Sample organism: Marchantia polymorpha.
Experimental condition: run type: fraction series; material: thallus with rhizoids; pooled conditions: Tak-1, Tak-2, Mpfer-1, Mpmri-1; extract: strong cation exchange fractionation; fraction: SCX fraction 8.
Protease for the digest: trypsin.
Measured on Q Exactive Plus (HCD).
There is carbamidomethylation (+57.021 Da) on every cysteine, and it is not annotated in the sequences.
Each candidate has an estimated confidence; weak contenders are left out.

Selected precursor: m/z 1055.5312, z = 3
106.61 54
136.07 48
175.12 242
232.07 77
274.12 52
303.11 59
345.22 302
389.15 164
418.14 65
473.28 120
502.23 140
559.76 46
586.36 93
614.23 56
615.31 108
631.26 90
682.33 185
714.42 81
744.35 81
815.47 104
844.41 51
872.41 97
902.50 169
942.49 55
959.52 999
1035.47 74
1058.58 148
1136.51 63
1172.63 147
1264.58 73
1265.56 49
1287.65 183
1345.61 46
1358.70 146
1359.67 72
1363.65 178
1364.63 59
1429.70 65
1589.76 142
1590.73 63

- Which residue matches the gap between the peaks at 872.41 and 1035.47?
  A residue mass of 163.06, that of tyrosine (Y), matches the observed gap of 163.06.

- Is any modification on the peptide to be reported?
  Negative.

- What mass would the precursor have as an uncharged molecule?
  3163.572 Da, calculated as (m/z − 1.00728) × 3.

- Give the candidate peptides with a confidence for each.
  LCDLLEQYTQVLVCAADNVGSTQLQGIR - very high

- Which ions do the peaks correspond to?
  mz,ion
136.07,imm Y
175.12,y1
232.07,int CA
274.12,b2
303.11,int CAA
345.22,y3
389.15,b3
418.14,int CAAD
473.28,y4
502.23,b4
586.36,y5
615.31,b5
714.42,y6
744.35,b6
815.47,y7
872.41,b7
902.50,y8
942.49,y9-NH3
959.52,y9
1035.47,b8
1058.58,y10
1136.51,b9
1172.63,y11
1264.58,b10
1287.65,y12
1345.61,b11-H2O
1358.70,y13
1363.65,b11
1589.76,y15

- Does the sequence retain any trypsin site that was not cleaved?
  None.